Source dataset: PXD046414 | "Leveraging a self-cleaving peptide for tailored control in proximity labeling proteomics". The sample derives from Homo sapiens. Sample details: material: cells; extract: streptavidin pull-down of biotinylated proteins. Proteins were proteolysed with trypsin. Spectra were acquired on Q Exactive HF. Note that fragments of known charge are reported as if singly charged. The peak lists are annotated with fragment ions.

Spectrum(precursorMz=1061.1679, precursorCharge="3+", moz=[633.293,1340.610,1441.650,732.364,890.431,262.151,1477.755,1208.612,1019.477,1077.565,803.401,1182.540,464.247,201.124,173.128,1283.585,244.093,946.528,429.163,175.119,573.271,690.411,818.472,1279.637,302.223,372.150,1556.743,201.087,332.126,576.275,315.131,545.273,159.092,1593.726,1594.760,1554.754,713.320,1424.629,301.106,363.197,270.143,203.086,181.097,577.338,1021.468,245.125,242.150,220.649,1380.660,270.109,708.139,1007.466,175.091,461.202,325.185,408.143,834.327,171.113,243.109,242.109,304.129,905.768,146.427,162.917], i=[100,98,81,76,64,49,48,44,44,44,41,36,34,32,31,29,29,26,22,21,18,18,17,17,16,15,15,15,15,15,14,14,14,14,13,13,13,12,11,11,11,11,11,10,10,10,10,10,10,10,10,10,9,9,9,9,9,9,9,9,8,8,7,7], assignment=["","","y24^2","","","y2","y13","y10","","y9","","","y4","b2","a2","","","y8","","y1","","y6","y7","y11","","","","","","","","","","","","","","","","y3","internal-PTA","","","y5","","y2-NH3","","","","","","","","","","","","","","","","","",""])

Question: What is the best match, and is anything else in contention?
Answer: TVVSEFYDEMIFQDPTAMMQQLLTTSR
Certainty: 99%

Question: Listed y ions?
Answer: y1, y2, y3, y4, y5, y6, y7, y8, y9, y10, y11, y13 and y24.